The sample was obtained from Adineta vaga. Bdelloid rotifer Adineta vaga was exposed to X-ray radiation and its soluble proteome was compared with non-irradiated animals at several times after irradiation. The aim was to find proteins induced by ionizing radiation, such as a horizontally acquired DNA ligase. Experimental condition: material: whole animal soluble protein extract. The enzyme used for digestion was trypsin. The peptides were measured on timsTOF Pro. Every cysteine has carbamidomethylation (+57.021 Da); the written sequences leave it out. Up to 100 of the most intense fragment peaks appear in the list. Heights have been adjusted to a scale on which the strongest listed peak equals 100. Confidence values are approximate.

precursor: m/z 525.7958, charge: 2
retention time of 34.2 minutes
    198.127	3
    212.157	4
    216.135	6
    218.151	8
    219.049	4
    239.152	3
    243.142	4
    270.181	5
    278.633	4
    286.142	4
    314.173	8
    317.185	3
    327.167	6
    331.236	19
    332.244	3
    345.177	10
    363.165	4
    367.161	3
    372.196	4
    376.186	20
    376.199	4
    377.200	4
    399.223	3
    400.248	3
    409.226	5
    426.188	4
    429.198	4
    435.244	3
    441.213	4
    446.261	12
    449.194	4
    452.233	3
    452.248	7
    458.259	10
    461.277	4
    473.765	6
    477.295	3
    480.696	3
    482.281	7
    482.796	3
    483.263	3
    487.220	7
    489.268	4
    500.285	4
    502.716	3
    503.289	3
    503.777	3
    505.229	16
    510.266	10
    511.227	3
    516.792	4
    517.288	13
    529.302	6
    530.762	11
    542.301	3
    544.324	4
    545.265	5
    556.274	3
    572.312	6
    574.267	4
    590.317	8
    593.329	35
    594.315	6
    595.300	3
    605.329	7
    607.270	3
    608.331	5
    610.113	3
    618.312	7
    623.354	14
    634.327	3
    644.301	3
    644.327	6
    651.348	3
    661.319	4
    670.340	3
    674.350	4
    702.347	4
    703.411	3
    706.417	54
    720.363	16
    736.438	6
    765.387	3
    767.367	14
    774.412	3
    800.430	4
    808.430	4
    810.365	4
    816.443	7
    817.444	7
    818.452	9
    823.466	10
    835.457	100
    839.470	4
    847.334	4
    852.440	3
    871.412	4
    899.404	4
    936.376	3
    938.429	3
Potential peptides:
1. SKELFDLAK | very high, 99%
Formula: C48H79N11O15; Monoisotopic mass: 1049.5757 Da; Mass error: +1.3 ppm; Share of listed intensity explained: 52%; Cleavages seen: 7 of 8; Measured neutral mass: 1049.577 Da; Stretches of unproven order: A8-K9
Fragment matches: y7 at 835.46, y6 at 706.42, y5 at 593.33, int LFD at 376.19, y3 at 331.24, int ELFD at 505.23, b6 at 720.36, parent-NH3²⁺ at 517.29, y4 at 446.26, b3 at 345.18, b4 at 458.26, y2 at 218.15, y8²⁺ at 482.28, b5 at 605.33, y7-H2O at 817.44, b2 at 216.14, y8-NH3²⁺ at 473.77, b3-H2O at 327.17, y7-H2O²⁺ at 409.23, parent-H2O²⁺ at 516.79, int LFDL at 489.27, b6-H2O at 702.35, a3 at 317.19, b2-H2O at 198.13